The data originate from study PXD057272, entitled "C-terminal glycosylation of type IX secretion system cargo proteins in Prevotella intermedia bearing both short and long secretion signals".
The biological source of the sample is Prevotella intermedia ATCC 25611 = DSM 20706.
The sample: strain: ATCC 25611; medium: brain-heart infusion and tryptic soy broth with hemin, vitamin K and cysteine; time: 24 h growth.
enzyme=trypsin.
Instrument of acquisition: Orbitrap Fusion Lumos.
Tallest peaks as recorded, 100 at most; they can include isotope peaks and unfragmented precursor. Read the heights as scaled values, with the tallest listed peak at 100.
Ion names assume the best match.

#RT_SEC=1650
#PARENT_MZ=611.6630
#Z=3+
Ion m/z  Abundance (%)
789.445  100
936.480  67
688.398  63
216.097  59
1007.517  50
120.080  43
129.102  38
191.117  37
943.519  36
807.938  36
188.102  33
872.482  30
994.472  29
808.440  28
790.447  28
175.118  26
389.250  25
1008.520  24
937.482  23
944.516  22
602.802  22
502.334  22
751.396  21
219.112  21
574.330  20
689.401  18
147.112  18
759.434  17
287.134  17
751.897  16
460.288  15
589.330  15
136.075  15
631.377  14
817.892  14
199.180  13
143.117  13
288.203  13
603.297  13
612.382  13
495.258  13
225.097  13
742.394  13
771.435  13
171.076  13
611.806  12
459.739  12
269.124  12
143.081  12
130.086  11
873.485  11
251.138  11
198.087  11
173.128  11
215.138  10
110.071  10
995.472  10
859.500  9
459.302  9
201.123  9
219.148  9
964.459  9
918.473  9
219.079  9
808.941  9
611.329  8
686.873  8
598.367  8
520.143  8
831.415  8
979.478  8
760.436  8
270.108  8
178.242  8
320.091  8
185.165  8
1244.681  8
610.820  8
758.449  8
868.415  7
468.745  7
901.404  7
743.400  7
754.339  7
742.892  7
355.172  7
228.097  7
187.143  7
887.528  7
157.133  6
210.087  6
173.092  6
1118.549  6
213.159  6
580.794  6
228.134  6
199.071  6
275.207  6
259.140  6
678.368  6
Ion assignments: y1 +K at 147.112, y2 +K at 275.207, y4 +NL at 502.334, y5 +E at 631.377, y6 +Q at 759.434, y7 +K at 887.528, y10 +EDL at 1244.681, y11^2+ +Q at 686.873, y12^2+ +E at 751.396, y13^2+ +L at 807.938, b2 +AF at 219.112, y1-H2O at 129.102, y1-NH3 at 130.086, y12-H2O^2+ at 742.394, a2 at 191.117, F immonium at 120.080, y12-H2O^2+ isotope at 742.892, y12-H2O^2+ 2nd isotope at 743.400, y12^2+ isotope at 751.897, y6 isotope at 760.436, y13^2+ isotope at 808.440, y13^2+ 2nd isotope at 808.941
Putative IDs:
1. AFLEQEDLKQENLKK (confidence 0.98)
Mods: none | Error: -0.4 ppm | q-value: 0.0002 | Precursor neutral mass: 1831.967 Da | Stretches of unproven order: A1-F2, E6-L8, N12-L13
Likely interfering peptide: NTAM[+15.9949]TGEITLR, 2+, precursor 611.81. Ions: y1 at 175.118, b2 at 216.097, b3 at 287.134, y2 at 288.203, y3 at 389.250, y6 at 688.398, y7 at 789.445, y8 at 936.480, y9 at 1007.517